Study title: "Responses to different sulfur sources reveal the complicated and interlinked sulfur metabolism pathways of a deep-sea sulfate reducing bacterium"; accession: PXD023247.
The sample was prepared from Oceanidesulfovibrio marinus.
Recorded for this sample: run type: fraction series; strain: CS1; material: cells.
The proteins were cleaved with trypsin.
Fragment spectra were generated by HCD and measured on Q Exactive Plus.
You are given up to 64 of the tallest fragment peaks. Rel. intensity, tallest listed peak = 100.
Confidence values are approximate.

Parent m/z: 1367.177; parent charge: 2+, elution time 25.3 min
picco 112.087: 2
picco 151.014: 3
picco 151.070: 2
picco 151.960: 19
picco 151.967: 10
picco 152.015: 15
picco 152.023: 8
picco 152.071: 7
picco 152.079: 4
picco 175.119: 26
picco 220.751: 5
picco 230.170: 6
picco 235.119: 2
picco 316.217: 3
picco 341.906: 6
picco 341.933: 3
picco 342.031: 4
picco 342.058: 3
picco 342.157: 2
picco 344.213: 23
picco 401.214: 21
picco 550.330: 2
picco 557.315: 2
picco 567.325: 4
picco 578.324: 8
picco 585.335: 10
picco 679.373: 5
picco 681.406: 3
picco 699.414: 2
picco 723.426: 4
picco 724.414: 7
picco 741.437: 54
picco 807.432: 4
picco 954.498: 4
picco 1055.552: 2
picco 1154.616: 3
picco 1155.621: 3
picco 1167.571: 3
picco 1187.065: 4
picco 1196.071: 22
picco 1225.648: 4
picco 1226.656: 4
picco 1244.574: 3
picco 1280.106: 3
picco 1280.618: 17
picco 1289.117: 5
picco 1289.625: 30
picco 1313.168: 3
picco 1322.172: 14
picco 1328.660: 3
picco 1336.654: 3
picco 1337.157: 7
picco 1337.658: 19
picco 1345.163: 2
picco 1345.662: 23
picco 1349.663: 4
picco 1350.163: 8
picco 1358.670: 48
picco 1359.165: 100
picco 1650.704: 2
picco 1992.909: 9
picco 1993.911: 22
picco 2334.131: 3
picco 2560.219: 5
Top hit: [TMT6plex]-NPHTQFTVAGGC[Carbamidomethyl]TNYDALRPER
P(correct): 99%
Not ruled out: nothing close
Modifications: a TMT 6/10/11-plex tag on the N-terminus and carbamidomethylation on C12; Formula: C114[13C]4H182N35[15N]O37S; Calculated monoisotopic mass: 2732.3292 Da; Bond coverage: 12 of 21; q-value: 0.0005; Source protein: Periplasmic [NiFe] hydrogenase large subunit (DQK91_07035, A0A6P1ZIP9); Residues: 220-241
Interpreted peaks:
- 112.09: Imm-R-NH3
- 175.12: y1
- 230.17: tag ion
- 316.22: a1
- 344.21: b1
- 401.21: y3
- 550.33: a3
- 557.32: y4
- 578.32: b3
- 679.37: b4
- 723.43: y6-H2O
- 724.41: y6-NH3
- 741.44: y6
- 807.43: b5
- 954.50: b6
- 1055.55: b7
- 1154.62: b8
- 1155.62: b8 isotope
- 1187.07: y21-NH3 2+
- 1225.65: b9
- 1226.66: b9 isotope
- 1280.11: b21 2+
- 1358.67: p-NH3 2+
- 1359.17: p-NH3 2+ isotope
- 1992.91: b16